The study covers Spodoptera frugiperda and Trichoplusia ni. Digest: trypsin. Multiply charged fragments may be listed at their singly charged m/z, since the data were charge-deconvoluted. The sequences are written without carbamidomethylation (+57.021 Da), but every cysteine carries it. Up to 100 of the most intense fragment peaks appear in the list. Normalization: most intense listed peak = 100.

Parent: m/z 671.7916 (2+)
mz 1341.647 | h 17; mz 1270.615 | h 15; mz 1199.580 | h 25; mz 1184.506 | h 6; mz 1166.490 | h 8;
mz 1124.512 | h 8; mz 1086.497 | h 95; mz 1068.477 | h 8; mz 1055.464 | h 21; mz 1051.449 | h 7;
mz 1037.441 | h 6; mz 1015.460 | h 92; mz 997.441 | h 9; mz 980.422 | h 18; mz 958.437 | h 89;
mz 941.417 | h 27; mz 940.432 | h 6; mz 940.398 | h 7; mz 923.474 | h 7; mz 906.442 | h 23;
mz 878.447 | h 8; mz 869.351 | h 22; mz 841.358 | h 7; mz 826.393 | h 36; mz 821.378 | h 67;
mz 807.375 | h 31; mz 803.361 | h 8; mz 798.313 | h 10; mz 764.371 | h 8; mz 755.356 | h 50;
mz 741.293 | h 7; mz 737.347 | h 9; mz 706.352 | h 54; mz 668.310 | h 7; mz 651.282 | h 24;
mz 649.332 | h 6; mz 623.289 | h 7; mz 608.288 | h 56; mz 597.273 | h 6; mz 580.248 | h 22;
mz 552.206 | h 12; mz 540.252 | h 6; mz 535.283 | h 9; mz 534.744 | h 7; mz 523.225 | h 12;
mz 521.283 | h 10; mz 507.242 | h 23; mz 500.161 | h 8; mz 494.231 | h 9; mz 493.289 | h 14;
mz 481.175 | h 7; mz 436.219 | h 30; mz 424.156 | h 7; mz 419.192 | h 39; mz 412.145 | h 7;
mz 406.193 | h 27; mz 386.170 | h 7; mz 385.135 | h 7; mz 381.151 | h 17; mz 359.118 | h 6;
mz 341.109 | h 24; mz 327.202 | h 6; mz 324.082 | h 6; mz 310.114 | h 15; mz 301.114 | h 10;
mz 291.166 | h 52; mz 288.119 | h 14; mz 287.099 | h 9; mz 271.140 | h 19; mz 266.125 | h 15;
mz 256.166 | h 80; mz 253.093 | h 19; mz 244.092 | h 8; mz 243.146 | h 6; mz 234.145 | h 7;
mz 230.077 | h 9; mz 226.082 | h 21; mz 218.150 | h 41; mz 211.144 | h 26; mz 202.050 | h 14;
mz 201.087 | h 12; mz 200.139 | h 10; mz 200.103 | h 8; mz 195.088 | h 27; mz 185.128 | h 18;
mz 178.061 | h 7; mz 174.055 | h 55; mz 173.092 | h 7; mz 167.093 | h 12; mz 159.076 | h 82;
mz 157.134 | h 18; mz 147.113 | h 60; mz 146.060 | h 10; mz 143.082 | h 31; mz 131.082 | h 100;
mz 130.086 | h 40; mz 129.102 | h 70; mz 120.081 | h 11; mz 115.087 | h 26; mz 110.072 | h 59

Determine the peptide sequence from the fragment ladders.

Precursor m/z 671.7916 at 2+ works out to 1341.569 Da neutral mass.

From a start of water plus a proton (19.018), the y ions read from the C-terminal end:
y1 147.113: +128.095 = K
y2 234.145: +87.032 = S
y3 291.166: +57.021 = G
y4 406.193: +115.027 = D
y5 507.242: +101.049 = T
y6 608.288: +101.046 = T
y7 755.356: +147.068 = F
y8 826.393: +71.037 = A
y9 941.417: +115.024 = D
y10 1055.464: +114.047 = N
y11 1184.506: +129.042 = E
Intact peptide (MH+) less the final y ion: 158.07 = a gap (could be A + S, or G + T, in either order)

In the b series, reading runs from the N-terminus and begins at a proton (1.007):
b2 159.076: +158.069 = a gap (could be A + S, or G + T, in either order)
b3 288.119: +129.043 = E

Together the steps give {158.069}ENDAFTTDGSK, with each open stretch written as its mass.

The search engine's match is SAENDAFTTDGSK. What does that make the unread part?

158.069 = SA (calculated 158.069)
Its calculated mass is 1341.568 Da, and the precursor gives 1341.569.

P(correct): 99%
Assigned peaks:
- 120.081: imm(F)
- 129.102: y1-H2O+
- 130.086: y1-NH3+
- 131.082: a2+
- 147.113: y1+
- 159.076: b2+
- 234.145: y2+
- 288.119: b3+
- 291.166: y3+
- 301.114: internal NDA
- 341.109: internal END-H2O
- 359.118: internal END
- 385.135: b4-NH3+
- 406.193: y4+
- 500.161: b5-NH3+
- 507.242: y5+
- 608.288: y6+
- 737.347: y7-H2O+
- 755.356: y7+
- 826.393: y8+
- 941.417: y9+
- 1055.464: y10+
- 1166.490: y11-H2O+
- 1184.506: y11+